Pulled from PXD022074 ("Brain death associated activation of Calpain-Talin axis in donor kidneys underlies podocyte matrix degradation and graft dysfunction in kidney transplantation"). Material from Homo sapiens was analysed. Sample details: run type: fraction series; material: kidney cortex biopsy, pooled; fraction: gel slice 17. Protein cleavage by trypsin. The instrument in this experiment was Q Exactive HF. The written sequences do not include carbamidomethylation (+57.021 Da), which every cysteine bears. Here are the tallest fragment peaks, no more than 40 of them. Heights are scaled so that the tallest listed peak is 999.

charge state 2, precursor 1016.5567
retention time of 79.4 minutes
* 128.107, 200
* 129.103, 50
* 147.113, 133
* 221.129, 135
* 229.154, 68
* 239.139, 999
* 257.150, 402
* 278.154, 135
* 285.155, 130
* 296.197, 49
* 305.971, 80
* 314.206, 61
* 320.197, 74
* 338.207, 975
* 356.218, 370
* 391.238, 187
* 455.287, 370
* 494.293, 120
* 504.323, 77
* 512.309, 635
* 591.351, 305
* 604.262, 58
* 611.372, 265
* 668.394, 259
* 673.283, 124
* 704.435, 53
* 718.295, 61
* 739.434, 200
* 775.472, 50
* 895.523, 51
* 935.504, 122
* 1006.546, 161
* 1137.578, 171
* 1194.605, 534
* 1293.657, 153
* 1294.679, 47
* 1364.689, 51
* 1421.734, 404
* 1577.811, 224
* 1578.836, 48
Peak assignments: 147.113 is y1 | 278.154 is y2 | 391.238 is y3 | 504.323 is y4 | 591.351 is y5 | 704.435 is y6 | 775.472 is y7 | 935.504 is y8 | 1006.546 is y9 | 1137.578 is y10 | 1194.605 is y11 | 1293.657 is y12 | 1364.689 is y13 | 1421.734 is y14 | 1577.811 is y16 | 257.150 is b2 | 356.218 is b3 | 455.287 is b4 | 512.309 is b5 | 611.372 is b6 | 668.394 is b7 | 739.434 is b8 | 895.523 is b10 | 129.103 is y1-H2O | 239.139 is b2-H2O | 338.207 is b3-H2O | 494.293 is b5-H2O | 128.107 is a1 | 229.154 is a2 | 285.155 is int GVGA | 296.197 is int ISI-H2O | 314.206 is int ISI
Leading candidate: [+42.0106]-ITVVGVGAVGMACAISILMK
Estimated probability: 90%
Modifications: acetylation on the N-terminus
Explained intensity: 93%
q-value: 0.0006
Residues the ladder does not order: I1-T2